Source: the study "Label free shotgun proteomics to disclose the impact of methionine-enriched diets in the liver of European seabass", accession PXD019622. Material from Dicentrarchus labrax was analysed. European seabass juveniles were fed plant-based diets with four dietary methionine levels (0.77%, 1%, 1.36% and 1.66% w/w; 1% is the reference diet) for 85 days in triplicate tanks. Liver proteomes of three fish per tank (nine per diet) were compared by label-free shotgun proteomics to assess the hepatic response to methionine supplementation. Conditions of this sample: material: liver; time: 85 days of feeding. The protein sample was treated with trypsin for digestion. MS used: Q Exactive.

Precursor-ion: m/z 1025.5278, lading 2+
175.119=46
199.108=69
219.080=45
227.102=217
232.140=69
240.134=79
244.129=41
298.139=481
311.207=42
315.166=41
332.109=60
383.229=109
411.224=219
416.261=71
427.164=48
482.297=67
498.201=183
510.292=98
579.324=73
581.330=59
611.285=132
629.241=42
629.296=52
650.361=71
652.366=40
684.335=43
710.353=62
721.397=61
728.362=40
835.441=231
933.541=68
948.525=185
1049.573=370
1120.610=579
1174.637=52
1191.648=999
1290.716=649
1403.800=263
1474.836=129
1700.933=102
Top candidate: MSMPEALVAATINAAYALGR
P(correct): 0.99
Mods: none
From protein: Probable imidazolonepropionase (amdhd1, A0A8P4KDE5)
Location: 357-376
Species: Dicentrarchus labrax
Order not fixed by the main ion series: M1-S2, P4-E5, A17-L18
Identified fragments:
175.119=46 <y1>
199.108=69 <internal PE-CO>
219.080=45 <b2>
227.102=217 <internal PE>
232.140=69 <y2>
240.134=79 <unknown>
244.129=41 <internal AAT>
298.139=481 <internal PEA>
311.207=42 <unknown>
315.166=41 <unknown>
332.109=60 <b3-H2O>
383.229=109 <unknown>
411.224=219 <internal PEAL>
416.261=71 <y4>
427.164=48 <unknown>
482.297=67 <unknown>
498.201=183 <unknown>
510.292=98 <internal PEALV>
579.324=73 <y5>
581.330=59 <internal PEALVA>
611.285=132 <unknown>
629.241=42 <b6-H2O>
629.296=52 <unknown>
650.361=71 <y6>
652.366=40 <unknown>
684.335=43 <unknown>
710.353=62 <unknown>
721.397=61 <y7>
728.362=40 <unknown>
835.441=231 <y8>
933.541=68 <unknown>
948.525=185 <y9>
1049.573=370 <y10>
1120.610=579 <y11>
1174.637=52 <unknown>
1191.648=999 <y12>
1290.716=649 <y13>
1403.800=263 <y14>
1474.836=129 <y15>
1700.933=102 <y17>